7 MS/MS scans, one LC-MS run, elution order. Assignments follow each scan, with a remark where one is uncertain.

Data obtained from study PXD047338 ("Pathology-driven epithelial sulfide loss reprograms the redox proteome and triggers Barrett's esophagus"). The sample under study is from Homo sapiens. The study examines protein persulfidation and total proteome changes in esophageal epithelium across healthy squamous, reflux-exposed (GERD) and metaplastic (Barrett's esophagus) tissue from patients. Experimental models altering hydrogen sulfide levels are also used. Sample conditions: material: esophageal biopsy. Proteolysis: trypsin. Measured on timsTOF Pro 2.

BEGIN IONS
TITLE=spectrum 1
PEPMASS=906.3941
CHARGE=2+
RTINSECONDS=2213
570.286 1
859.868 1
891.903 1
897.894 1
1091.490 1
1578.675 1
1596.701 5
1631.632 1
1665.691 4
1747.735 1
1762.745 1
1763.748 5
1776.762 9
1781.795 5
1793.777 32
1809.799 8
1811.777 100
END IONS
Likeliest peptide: QSPASPERDYSPYYK, carrying an aluminium ion in place of three protons (+23.958 Da) at an undetermined site - 40%
Explained peaks: 570.29 y4+; 1596.70 y13+; 1665.69 b14+; 1578.68 y13-H2O+; 897.89 precursor-NH3++; 1811.78 precursor+

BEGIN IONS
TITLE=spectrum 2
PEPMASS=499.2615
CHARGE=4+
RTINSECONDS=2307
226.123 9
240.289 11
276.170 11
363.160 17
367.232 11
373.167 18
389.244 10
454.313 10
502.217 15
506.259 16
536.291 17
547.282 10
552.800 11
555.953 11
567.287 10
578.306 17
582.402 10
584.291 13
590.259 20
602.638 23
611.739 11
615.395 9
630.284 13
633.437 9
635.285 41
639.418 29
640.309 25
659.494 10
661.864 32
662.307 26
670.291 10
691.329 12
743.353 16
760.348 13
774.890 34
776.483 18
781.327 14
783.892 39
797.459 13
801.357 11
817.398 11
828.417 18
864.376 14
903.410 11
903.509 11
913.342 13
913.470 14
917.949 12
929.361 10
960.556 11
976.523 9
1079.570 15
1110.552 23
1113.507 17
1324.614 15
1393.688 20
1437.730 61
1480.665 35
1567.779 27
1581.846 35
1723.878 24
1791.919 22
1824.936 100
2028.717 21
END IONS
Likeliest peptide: GITGVEDKESW[Oxidation]HGKPLPK - 35%
Explained peaks: 582.40 y5+; 639.42 y6+; 776.48 y7+; 661.86 y11++; 1437.73 y12+; 783.89 y13++; 555.95 y14+++; 584.29 b16+++; 774.89 y13-H2O++; 373.17 internal EDK

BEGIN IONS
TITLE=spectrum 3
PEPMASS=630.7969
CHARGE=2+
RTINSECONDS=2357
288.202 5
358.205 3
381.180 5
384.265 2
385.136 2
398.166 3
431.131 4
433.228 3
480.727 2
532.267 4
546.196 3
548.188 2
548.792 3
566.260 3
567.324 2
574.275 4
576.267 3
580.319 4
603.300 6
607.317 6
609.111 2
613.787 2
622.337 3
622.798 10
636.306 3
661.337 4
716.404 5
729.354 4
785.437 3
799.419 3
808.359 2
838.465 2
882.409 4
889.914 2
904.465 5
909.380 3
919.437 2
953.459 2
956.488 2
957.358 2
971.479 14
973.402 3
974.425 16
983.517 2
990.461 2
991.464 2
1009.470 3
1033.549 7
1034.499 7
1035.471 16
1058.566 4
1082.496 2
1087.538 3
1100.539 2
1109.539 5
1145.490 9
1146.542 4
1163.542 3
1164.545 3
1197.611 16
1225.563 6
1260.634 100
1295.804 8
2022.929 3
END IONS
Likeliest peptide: PQGDM[Oxidation]IAEDIR - 90%
Matched intensity: 17%
Protein: Periplakin (PPL, O60437)
Position in protein: 98-108
Explained peaks: 288.20 y2+; 532.27 y4+; 603.30 y5+; 716.40 y6+; 1035.47 y9+; 1163.54 y10+; 398.17 b4+; 973.40 b9+; 480.73 y8-H2O++; 971.48 y9-CH4SO+; 1164.55 y10+ M+1

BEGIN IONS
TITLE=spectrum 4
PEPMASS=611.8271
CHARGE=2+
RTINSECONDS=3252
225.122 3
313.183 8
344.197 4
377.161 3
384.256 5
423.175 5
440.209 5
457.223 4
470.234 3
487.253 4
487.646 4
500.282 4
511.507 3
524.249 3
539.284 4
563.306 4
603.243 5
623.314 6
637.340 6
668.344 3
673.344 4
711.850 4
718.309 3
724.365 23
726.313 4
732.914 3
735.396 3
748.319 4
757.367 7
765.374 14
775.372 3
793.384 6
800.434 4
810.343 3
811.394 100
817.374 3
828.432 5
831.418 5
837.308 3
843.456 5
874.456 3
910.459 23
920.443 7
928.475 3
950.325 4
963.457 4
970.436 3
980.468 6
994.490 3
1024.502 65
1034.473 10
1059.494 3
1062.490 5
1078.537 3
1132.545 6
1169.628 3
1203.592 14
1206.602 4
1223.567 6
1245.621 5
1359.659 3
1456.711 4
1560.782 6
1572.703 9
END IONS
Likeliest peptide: VVNVSSIM[Dioxidation]SVR - 90%
Matched intensity: 48%
Protein: Carbonyl reductase [NADPH] 1 (CBR1, P16152)
Position in protein: 135-145
Explained peaks: 524.25 y4+; 637.34 y5+; 724.37 y6+; 811.39 y7+; 910.46 y8+; 1024.50 y9+; 313.18 b3+; 344.20 y3-NH3+; 793.38 y7-H2O+

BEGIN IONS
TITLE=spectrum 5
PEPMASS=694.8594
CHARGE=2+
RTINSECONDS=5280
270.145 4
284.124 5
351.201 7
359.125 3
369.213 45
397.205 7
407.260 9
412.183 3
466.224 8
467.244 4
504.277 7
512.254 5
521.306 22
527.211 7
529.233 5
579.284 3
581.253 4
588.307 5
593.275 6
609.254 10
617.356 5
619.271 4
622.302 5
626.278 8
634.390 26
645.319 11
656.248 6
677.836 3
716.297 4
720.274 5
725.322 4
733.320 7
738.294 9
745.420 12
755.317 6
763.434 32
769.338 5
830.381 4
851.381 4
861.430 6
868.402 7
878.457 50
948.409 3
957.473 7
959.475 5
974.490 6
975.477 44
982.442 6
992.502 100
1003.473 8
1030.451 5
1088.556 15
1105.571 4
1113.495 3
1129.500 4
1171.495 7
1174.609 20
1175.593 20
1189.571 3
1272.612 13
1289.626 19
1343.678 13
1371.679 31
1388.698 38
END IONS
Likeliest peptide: VDS[Dehydrated]LNDEINFLK - 80%; alternatively VD[Dehydrated]SLNDEINFLK - 10%
Too few site-determining ions to place the modification firmly.
Protein: Keratin, type II cytoskeletal 4 (KRT4, P19013)
Position in protein: 262-273
Explained peaks (best match): 407.26 y3+; 521.31 y4+; 634.39 y5+; 763.43 y6+; 878.46 y7+; 992.50 y8+; 1105.57 y9+; 1174.61 y10+; 1289.63 y11+; 645.32 y11++; 284.12 b3+; 397.21 b4+; 626.28 b6+; 755.32 b7+; 868.40 b8+; 982.44 b9+; 1129.50 b10+; 504.28 y4-NH3+; 617.36 y5-NH3+; 745.42 y6-H2O+; 861.43 y7-NH3+; 974.49 y8-H2O+; 975.48 y8-NH3+; 1088.56 y9-NH3+; 579.28 y10-NH3++; 1272.61 y11-NH3+; 609.25 b6-NH3+; 738.29 b7-NH3+; 851.38 b8-NH3+; 369.21 a4+; 1388.70 precursor+; 412.18 internal DS[Dehydrated]LN

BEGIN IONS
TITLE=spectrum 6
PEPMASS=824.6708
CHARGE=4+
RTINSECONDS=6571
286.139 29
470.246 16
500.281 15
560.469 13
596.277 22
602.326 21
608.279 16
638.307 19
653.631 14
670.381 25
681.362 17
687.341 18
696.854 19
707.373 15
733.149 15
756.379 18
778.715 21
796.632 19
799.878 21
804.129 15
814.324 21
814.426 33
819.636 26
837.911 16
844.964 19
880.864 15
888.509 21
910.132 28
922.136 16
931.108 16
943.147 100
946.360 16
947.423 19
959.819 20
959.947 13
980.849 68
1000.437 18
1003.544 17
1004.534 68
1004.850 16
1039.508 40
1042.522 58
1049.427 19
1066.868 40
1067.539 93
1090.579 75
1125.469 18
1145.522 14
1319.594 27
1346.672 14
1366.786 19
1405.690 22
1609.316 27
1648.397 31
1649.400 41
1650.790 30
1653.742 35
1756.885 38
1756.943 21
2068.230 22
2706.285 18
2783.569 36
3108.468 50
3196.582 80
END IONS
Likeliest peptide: none found

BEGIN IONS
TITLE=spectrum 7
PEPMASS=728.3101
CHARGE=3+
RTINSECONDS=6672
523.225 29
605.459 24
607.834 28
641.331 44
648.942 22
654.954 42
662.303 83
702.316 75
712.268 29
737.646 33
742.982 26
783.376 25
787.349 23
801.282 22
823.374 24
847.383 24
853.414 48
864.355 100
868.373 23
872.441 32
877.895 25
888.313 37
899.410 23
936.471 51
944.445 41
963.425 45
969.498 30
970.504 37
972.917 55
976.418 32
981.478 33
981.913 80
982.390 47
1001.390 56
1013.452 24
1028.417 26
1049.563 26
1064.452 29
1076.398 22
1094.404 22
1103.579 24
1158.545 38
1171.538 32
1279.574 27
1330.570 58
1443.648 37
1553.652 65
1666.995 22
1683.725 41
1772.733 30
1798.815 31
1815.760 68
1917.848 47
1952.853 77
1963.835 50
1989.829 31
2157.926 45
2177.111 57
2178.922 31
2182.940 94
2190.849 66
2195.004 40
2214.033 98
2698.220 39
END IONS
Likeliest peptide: GYFNEELSEILSDPSDDTK, carrying an aluminium ion in place of three protons (+23.958 Da) at an undetermined site - 40%
Explained peaks: 662.30 y6+; 801.28 y7+; 888.31 y8+; 1001.39 y9+; 1330.57 y12+; 1443.65 y13+; 1815.76 y16+; 981.91 y17++; 654.95 y17+++; 1683.73 y15-H2O+; 972.92 y17-H2O++